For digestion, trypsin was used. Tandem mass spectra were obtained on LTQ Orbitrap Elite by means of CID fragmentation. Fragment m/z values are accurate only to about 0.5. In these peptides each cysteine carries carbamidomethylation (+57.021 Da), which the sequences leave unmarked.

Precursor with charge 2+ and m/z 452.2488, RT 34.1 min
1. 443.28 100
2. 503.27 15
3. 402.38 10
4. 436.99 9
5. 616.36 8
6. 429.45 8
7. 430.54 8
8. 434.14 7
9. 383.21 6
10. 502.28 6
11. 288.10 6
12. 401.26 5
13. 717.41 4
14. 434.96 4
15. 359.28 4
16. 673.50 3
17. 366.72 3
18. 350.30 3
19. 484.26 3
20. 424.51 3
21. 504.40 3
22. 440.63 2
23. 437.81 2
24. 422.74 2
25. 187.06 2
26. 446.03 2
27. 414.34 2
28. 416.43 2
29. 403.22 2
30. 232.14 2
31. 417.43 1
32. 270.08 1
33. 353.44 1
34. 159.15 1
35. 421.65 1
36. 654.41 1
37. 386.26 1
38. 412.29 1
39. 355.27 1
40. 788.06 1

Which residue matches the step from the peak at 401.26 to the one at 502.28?
The peaks are 101.02 apart, matching threonine (T) with residue mass 101.05.

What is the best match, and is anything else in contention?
{"DATLTGLGR": 0.99}

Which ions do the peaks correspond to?
- 232.14: y2
- 402.38: y4
- 503.27: y5
- 616.36: y6
- 717.41: y7
- 359.28: y7²⁺
- 288.10: b3
- 401.26: b4
- 502.28: b5
- 383.21: b4-H2O
- 484.26: b5-H2O
- 443.28: precursor-H2O²⁺
- 403.22: y4 M+1
- 504.40: y5 M+1